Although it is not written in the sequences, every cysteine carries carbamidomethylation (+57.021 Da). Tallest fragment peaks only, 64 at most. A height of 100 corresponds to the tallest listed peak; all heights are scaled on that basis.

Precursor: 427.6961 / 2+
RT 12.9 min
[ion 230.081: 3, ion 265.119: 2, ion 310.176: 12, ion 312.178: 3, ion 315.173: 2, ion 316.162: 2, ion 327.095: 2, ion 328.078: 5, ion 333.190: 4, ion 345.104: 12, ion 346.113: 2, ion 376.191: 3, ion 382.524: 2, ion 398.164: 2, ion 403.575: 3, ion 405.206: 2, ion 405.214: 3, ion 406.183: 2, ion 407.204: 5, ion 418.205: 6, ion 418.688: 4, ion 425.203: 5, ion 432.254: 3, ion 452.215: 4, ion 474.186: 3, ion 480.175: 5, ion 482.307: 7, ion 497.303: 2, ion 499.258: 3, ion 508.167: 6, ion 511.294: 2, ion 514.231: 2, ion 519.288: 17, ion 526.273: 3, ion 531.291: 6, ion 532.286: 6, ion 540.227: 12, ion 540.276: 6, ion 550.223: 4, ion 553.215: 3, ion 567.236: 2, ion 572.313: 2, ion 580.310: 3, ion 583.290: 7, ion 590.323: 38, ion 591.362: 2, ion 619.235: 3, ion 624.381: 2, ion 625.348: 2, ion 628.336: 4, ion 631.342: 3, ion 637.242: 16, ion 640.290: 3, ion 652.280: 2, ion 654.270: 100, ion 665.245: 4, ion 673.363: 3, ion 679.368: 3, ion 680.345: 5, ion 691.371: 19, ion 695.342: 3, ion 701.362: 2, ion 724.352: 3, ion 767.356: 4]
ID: SINDDYK
Confidence in the match: high, 99%
Modifications: none; Bonds covered: 5 of 6; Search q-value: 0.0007; Observed mass: 853.378 Da; Order not fixed by the main ion series: Y6-K7
Annotation:
[ion 230.081: 3 "unassigned", ion 265.119: 2 "unassigned", ion 310.176: 12 "y2", ion 312.178: 3 "unassigned", ion 315.173: 2 "unassigned", ion 316.162: 2 "unassigned", ion 327.095: 2 "unassigned", ion 328.078: 5 "unassigned", ion 333.190: 4 "unassigned", ion 345.104: 12 "int(NDD)", ion 346.113: 2 "unassigned", ion 376.191: 3 "unassigned", ion 382.524: 2 "unassigned", ion 398.164: 2 "unassigned", ion 403.575: 3 "unassigned", ion 405.206: 2 "unassigned", ion 405.214: 3 "unassigned", ion 406.183: 2 "unassigned", ion 407.204: 5 "unassigned", ion 418.205: 6 "unassigned", ion 418.688: 4 "parent-H2O^2+", ion 425.203: 5 "y3", ion 432.254: 3 "unassigned", ion 452.215: 4 "unassigned", ion 474.186: 3 "unassigned", ion 480.175: 5 "unassigned", ion 482.307: 7 "unassigned", ion 497.303: 2 "unassigned", ion 499.258: 3 "unassigned", ion 508.167: 6 "int(NDDY)", ion 511.294: 2 "unassigned", ion 514.231: 2 "unassigned", ion 519.288: 17 "unassigned", ion 526.273: 3 "unassigned", ion 531.291: 6 "unassigned", ion 532.286: 6 "unassigned", ion 540.227: 12 "y4", ion 540.276: 6 "unassigned", ion 550.223: 4 "unassigned", ion 553.215: 3 "unassigned", ion 567.236: 2 "unassigned", ion 572.313: 2 "unassigned", ion 580.310: 3 "unassigned", ion 583.290: 7 "unassigned", ion 590.323: 38 "unassigned", ion 591.362: 2 "unassigned", ion 619.235: 3 "unassigned", ion 624.381: 2 "unassigned", ion 625.348: 2 "unassigned", ion 628.336: 4 "unassigned", ion 631.342: 3 "unassigned", ion 637.242: 16 "y5-NH3", ion 640.290: 3 "unassigned", ion 652.280: 2 "unassigned", ion 654.270: 100 "y5", ion 665.245: 4 "unassigned", ion 673.363: 3 "unassigned", ion 679.368: 3 "unassigned", ion 680.345: 5 "unassigned", ion 691.371: 19 "unassigned", ion 695.342: 3 "unassigned", ion 701.362: 2 "unassigned", ion 724.352: 3 "unassigned", ion 767.356: 4 "y6"]

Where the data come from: Sample origin: Flavobacterium sp. F52. Conditions of this sample: material: whole cells; medium: minimal A medium with glucose. The sample was digested using trypsin. Instrument used: Orbitrap Fusion.